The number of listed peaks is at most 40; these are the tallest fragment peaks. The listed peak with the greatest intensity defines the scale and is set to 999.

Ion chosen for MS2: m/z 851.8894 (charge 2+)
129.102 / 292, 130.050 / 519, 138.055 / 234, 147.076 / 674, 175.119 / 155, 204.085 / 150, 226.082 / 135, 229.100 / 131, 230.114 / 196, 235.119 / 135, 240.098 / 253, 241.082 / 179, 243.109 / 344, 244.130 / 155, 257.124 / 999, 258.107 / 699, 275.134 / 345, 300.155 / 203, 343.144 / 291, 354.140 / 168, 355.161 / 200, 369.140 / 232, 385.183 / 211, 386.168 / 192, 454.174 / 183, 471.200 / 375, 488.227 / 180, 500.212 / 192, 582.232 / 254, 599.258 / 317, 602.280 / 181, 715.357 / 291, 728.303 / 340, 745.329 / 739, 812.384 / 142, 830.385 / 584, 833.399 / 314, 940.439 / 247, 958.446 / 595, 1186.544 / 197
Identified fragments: y1-NH3 = 130.050; y1 = 147.076; internal-PM = 229.100; internal-TQ = 230.114; internal-NQ = 243.109; b2 = 244.130; y2-H2O = 257.124; y2-NH3 = 258.107; y2 = 275.134; internal-PMN = 343.144; b3-H2O = 355.161; y3-H2O = 385.183; y3-NH3 = 386.168; internal-QPMN = 471.200; y4-NH3 = 500.212; internal-PMNQQ = 599.258; b5 = 602.280; b6 = 715.357; y6-NH3 = 728.303; y6 = 745.329; b7-H2O = 812.384; b7 = 830.385; b8-H2O = 940.439; b8 = 958.446; b10 = 1186.544
Sequence: KDETQLDQPMNQQQ 99%
Theoretical neutral mass: 1701.7628 Da
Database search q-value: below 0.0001
Protein's organism: Mus musculus
Neutral mass: 1701.764 Da
Specificity: one end was not made by the enzyme

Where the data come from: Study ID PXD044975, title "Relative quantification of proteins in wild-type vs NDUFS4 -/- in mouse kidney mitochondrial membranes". The sample is from Mus musculus. Sample details: material: kidney mitochondrial membranes; genotype: wild type; health: healthy; time: age 4-5 weeks. Proteolysis was carried out with trypsin. Precursors were fragmented using HCD; instrument: Q Exactive HF.